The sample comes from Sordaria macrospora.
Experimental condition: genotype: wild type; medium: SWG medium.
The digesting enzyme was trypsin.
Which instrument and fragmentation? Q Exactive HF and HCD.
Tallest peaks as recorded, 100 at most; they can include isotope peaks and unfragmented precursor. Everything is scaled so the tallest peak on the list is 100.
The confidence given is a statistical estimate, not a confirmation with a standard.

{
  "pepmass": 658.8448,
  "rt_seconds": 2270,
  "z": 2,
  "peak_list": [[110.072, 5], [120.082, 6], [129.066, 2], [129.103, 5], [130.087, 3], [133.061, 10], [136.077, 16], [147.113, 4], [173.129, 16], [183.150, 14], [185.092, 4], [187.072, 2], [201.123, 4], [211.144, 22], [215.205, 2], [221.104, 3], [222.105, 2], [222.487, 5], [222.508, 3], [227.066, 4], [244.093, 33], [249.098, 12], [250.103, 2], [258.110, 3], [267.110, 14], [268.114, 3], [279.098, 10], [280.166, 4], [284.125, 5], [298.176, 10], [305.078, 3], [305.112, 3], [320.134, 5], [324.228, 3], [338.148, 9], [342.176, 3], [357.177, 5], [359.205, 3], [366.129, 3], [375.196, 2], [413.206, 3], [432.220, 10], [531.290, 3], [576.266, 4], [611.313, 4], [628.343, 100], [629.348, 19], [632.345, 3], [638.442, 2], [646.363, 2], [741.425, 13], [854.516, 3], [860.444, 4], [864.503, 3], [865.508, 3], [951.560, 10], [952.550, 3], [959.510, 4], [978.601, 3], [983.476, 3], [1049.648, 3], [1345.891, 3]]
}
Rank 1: YDSPLIPTAPSR [0.99]
Chemical formula: C59H93N15O19; Calculated monoisotopic mass: 1315.6772 Da; Mass error: -1.6 ppm; Matched intensity: 46%; Backbone bonds with an ion: 7 of 11; From protein: SPRY domain-containing protein (SMACR_00196, A0A8S9A6K9); Measured neutral mass: 1315.675 Da; Residues whose order the peaks leave open: Y1-D2, T8-A9, P10-R12
Assignments: y6 at 628.343, y6 isotope at 629.348, imm(Y) at 136.077, y7 at 741.425, y9 at 951.560, int SPL at 298.176, b2 at 279.098, int TAPS at 357.177, int SPL-H2O at 280.166, y6-NH3 at 611.313, b5 at 576.266, y8 at 854.516, y5 at 531.290, int PLI at 324.228, y3-NH3 at 342.176, y3 at 359.205, b3 at 366.129, int DSPL at 413.206